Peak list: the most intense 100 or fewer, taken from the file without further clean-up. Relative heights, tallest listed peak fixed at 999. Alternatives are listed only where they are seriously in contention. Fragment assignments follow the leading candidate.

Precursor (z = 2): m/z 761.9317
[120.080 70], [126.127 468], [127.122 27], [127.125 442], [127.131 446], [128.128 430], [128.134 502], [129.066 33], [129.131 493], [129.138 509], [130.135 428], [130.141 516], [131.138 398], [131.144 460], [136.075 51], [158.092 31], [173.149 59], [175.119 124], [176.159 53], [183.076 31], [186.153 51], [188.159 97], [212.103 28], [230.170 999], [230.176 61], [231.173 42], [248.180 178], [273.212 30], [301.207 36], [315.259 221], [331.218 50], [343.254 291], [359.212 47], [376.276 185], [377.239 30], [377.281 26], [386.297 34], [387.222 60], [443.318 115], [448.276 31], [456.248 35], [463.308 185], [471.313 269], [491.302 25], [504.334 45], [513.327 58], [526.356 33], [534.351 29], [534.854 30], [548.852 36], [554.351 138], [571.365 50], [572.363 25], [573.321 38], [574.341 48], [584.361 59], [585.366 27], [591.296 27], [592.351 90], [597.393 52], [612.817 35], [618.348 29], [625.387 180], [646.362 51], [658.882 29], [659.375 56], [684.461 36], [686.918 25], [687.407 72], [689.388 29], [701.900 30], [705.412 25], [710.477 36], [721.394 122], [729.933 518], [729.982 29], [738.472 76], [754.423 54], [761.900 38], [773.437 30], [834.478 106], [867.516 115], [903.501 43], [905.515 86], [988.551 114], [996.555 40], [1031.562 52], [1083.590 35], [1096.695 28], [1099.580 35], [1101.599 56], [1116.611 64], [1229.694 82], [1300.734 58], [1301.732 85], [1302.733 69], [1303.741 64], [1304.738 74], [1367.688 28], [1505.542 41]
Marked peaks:
* 230.17 = cleaved tag
* 729.93 = precursor-CH4SO++
* 130.14 = reporter
* 129.14 = reporter
* 128.13 = reporter
* 129.13 = reporter
* 126.13 = reporter
* 131.14 = reporter
* 127.13 = reporter
* 127.13 = reporter
* 128.13 = reporter
* 130.14 = reporter
* 131.14 = reporter
* 343.25 = b1
* 471.31 = b2
* 315.26 = a1
* 376.28 = y1
* 463.31 = y2
* 625.39 = b4-CH4SO
* 554.35 = b3-CH4SO
* 721.39 = y4
* 867.52 = b6-CH4SO
* 443.32 = a2
* 988.55 = y7-CH4SO
* 834.48 = y5
* 592.35 = y3
* 905.52 = y6
* 738.47 = b5-CH4SO
* 1116.61 = y8-CH4SO
* 574.34 = y3-H2O
* 231.17 = cleaved tag isotope
* 996.56 = b7-CH4SO
* 1083.59 = b8-CH4SO
* 689.39 = b4
* 618.35 = b3
* 127.12 = reporter
* 377.28 = y1 isotope
Top candidate: [TMT6plex]-LQM[Oxidation]AIEESK[TMT6plex]
Assignment confidence: 99%
Other possibilities: n/a
Calculated mass: 1521.8478 Da
Error: +0.7 ppm
Intensity explained: 75%
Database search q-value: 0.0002
Source protein: Epsin-1 (Epn1, O88339)
Precursor neutral mass: 1521.849 Da

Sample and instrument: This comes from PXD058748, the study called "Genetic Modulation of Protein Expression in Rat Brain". Source organism: Rattus norvegicus. Experimental condition: material: whole brain. Enzyme used for proteolysis: trypsin. The measurements used Orbitrap Fusion as the mass spectrometer and HCD for fragmentation.